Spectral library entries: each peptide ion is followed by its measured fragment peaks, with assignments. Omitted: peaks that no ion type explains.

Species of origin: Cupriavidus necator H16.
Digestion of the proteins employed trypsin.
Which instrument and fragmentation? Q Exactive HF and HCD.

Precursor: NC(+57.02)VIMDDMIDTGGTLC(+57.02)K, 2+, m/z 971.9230
[374.149,100] "b3"|[275.081,93] "b2"|[1456.612,54] "y13"|[1569.696,41] "y14"|[1325.571,33] "y12"|[851.393,31] "y8"|[736.366,29] "y7"|[487.233,21] "b4"
[635.318,19] "y6"|[964.477,16] "y9"|[1210.545,15] "y11"|[1095.517,15] "y10"|[307.143,14] "y2"|[1668.765,13] "y15"|[357.122,9] "b3-NH3"|[247.086,9] "a2"
[578.296,7] "y5"|[258.054,7] "b2-NH3"|[420.228,7] "y3"|[260.106,6] "int(C(+57.02)V)"|[346.155,5] "a3"|[1438.605,5] "y13-H2O"|[521.276,4] "y4"|[470.204,4] "b4-NH3"
[147.113,4] "y1"|[1551.684,4] "y14-H2O"|[475.185,3] "int(IMDD)"|[232.111,3] "int(C(+57.02)V-CO)"|[459.237,3] "a4"|[833.387,3] "y8-H2O"|[1307.563,3] "y12-H2O"|[848.332,2] "b7"
[185.165,2] "int(VI-CO)"|[213.160,2] "int(VI)"|[362.102,2] "int(MDD)"|[979.363,2] "b8"|[356.139,2] "b3-H2O"|[618.273,2] "b5"
Probability correct: 99%